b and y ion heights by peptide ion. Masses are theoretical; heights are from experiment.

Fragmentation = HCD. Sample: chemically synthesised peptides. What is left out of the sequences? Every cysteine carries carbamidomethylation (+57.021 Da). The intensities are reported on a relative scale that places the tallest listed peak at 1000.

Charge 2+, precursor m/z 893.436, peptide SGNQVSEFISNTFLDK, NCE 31
145.06 <74> = b2
147.11 <55> = y1
259.10 <194> = b3
262.14 <146> = y2
375.22 <125> = y3
387.16 <420> = b4
486.23 <168> = b5
522.29 <163> = y4
573.26 <29> = b6
623.34 <148> = y5
702.31 <28> = b7
737.38 <121> = y6
824.41 <467> = y7
849.37 <32> = b8
937.50 <262> = y8
962.46 <14> = b9
1049.49 <8> = b10
1084.57 <320> = y9
1213.61 <185> = y10
1300.64 <1000> = y11
1399.71 <269> = y12
1527.77 <14> = y13

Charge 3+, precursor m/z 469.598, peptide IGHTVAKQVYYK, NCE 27
147.11 <167> = y1
171.11 <63> = b2
290.17 <18> = b6^2+
308.17 <120> = b3
310.18 <206> = y2
350.69 <52> = y5^2+
354.21 <38> = b7^2+
409.22 <133> = b4
414.73 <66> = y6^2+
418.24 <66> = b8^2+
450.25 <63> = y7^2+
467.78 <69> = b9^2+
473.24 <230> = y3
499.79 <82> = y8^2+
508.29 <82> = b5
549.31 <69> = b10^2+
550.31 <277> = y9^2+
572.31 <291> = y4
579.32 <166> = b6
618.84 <236> = y10^2+
630.84 <46> = b11^2+
647.35 <1000> = y11^2+
700.37 <211> = y5
707.42 <71> = b7
828.46 <51> = y6
899.50 <80> = y7
934.55 <17> = b9
998.57 <63> = y8
1097.61 <7> = b10
1099.61 <95> = y9

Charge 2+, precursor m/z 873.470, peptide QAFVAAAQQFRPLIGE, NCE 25
148.06 <55> = y1
200.10 <381> = b2
205.08 <54> = y2
347.17 <803> = b3
446.24 <366> = b4
517.28 <260> = b5
528.30 <752> = y5
579.82 <23> = y10^2+
588.31 <263> = b6
609.82 <129> = b11^2+
650.85 <43> = y12^2+
658.35 <33> = b12^2+
659.35 <186> = b7
684.40 <498> = y6
700.39 <28> = y13^2+
714.89 <196> = b13^2+
771.43 <263> = b14^2+
773.92 <52> = y14^2+
787.41 <113> = b8
799.94 <80> = b15^2+
831.47 <569> = y7
915.47 <140> = b9
959.53 <410> = y8
1062.54 <133> = b10
1087.59 <595> = y9
1158.63 <811> = y10
1218.64 <518> = b11
1229.66 <849> = y11
1300.70 <1000> = y12
1399.77 <372> = y13
1428.77 <34> = b13
1546.84 <140> = y14

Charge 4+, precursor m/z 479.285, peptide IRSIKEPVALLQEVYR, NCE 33
175.12 <290> = y1
219.13 <27> = y3^2+
243.15 <8> = b6^3+
270.19 <32> = b2
338.18 <513> = y2
347.68 <20> = y5^2+
357.22 <18> = b3
364.23 <58> = b6^2+
404.22 <8> = y6^2+
412.75 <101> = b7^2+
437.25 <541> = y3
462.29 <143> = b8^2+
470.31 <127> = b4
497.81 <541> = b9^2+
526.32 <11> = b14^3+
554.35 <729> = b10^2+
566.29 <1000> = y4
598.40 <130> = b5
610.89 <163> = b11^2+
674.92 <39> = b12^2+
694.35 <550> = y5
727.45 <205> = b6
739.44 <17> = b13^2+
807.44 <83> = y6
824.50 <20> = b7
920.52 <7> = y7
923.57 <40> = b8
991.56 <6> = y8
994.60 <24> = b9
1090.63 <5> = y9
1107.69 <25> = b10
1220.77 <6> = b11

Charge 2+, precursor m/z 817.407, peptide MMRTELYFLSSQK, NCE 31
147.11 <997> = y1
275.17 <412> = y2
362.20 <695> = y3
419.19 <108> = b3
449.24 <1000> = y4
536.75 <91> = b8^2+
562.32 <312> = y5
649.28 <202> = b5
709.39 <258> = y6
762.36 <225> = b6
872.45 <91> = y7
925.43 <318> = b7
985.54 <101> = y8
1072.50 <448> = b8
1185.58 <271> = b9
1359.64 <371> = b11